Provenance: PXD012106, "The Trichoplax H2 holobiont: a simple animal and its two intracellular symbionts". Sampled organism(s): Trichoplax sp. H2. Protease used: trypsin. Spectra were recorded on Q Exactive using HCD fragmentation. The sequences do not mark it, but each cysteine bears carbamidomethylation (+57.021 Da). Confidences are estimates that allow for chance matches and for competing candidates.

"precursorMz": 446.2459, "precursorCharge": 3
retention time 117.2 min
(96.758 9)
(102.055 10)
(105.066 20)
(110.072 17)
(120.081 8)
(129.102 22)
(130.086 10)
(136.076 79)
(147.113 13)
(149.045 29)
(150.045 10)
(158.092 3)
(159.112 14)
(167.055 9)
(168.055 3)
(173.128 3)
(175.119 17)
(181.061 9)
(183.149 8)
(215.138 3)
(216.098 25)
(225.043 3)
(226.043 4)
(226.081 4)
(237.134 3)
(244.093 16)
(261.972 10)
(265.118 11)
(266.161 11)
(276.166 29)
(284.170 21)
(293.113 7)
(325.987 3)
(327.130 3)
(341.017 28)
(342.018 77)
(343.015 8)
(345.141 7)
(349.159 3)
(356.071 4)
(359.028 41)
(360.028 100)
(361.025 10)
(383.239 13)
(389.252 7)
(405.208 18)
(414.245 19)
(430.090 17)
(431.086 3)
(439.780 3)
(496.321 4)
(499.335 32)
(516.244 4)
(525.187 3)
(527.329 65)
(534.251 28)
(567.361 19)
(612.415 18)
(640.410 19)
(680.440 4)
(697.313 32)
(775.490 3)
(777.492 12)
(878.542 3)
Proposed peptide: SQNETPLALVHK [90%]
Formula: C58H97N17O19 | Theoretical neutral mass: 1335.7147 Da | Mass error: +0.9 ppm | Explained intensity: 18% | Cleavages seen: 9 of 11 | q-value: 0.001 | Neutral mass: 1335.716 Da
Ion assignments: b(2) at 216.098; y(1)-H2O at 129.102; y(2) at 284.170; y(5) at 567.361; imm(H) at 110.072; y(1) at 147.113; y(3) at 383.239; y(7) at 777.492; y(2)-H2O at 266.161; imm(E) at 102.055; y(1)-NH3 at 130.086; y(7)++ at 389.252; y(6) at 680.440; y(4) at 496.321; y(8) at 878.542; y(8)++ at 439.780